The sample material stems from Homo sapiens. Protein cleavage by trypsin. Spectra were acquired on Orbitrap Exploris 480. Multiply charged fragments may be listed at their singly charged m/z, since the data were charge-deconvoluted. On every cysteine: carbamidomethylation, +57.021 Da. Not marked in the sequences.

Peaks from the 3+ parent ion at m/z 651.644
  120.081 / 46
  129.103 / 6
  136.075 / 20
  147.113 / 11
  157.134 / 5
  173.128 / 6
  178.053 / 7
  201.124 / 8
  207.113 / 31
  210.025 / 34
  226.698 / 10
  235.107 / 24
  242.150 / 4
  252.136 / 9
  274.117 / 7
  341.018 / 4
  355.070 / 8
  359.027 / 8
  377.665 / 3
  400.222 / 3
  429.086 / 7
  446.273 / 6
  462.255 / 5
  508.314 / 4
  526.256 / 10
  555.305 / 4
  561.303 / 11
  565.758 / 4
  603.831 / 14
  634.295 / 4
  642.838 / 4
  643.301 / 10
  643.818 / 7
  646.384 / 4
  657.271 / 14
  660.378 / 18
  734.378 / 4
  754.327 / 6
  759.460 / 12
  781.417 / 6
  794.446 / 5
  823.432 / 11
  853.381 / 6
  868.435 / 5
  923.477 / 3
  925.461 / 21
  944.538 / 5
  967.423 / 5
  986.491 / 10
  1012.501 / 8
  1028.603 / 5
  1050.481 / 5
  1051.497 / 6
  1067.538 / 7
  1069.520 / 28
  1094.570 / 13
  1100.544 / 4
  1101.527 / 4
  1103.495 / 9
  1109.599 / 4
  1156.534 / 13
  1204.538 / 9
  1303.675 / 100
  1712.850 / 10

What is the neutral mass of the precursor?
1951.910 Da, which is the difference m/z − 1.00728 multiplied by 3.

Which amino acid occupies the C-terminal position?
Residue: arginine (R).

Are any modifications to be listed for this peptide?
Yes, modified as follows: oxidation on M1.

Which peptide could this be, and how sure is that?
M[Oxidation]IHSGDPVNYYVDTAVR - 0.95

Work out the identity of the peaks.
* 446.273 = y(4)
* 561.303 = y(5) +D
* 660.378 = y(6) +V
* 823.432 = y(7) +Y
* 986.491 = y(8) +Y
* 1100.544 = y(9) +N
* 657.271 = b(6)
* 754.327 = b(7) +P
* 377.665 = b(7)++
* 853.381 = b(8) +V
* 967.423 = b(9) +N
* 565.758 = b(10)++ +Y
* 136.075 = Imm-Y

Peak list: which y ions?
y4, y5, y6, y7, y8 and y9.

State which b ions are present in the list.
b6, b7, b8, b9 and b10.